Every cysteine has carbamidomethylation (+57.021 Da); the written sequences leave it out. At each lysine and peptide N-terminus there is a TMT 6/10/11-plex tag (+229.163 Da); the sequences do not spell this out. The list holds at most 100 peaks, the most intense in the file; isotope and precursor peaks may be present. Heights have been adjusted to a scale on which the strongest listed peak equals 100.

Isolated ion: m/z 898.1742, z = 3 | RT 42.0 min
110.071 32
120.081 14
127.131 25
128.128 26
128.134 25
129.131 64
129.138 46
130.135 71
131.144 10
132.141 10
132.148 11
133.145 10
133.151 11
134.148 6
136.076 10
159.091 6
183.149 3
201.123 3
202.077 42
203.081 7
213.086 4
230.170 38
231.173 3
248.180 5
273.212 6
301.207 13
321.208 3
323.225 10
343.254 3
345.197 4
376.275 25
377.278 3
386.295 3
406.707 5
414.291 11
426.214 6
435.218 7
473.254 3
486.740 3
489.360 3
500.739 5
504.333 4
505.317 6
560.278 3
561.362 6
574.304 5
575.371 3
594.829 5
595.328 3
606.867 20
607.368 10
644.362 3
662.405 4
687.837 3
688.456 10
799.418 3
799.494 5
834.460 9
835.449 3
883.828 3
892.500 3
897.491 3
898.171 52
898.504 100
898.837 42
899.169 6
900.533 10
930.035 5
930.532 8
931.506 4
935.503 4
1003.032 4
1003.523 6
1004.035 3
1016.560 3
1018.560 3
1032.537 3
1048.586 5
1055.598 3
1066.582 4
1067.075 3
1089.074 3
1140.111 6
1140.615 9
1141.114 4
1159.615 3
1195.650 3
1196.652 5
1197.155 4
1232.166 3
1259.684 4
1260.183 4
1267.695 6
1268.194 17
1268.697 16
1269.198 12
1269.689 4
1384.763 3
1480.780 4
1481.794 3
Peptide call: no peptide assigned
Neutral mass: 2691.501 Da

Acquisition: The sample originates from Chryseobacterium sp. P567. Conditions of this sample: strain: WX1; material: cells; time: 24 h; medium: doxycycline degradation medium. The protease used was trypsin. The instrument was Orbitrap Exploris 480, and the fragmentation method was HCD.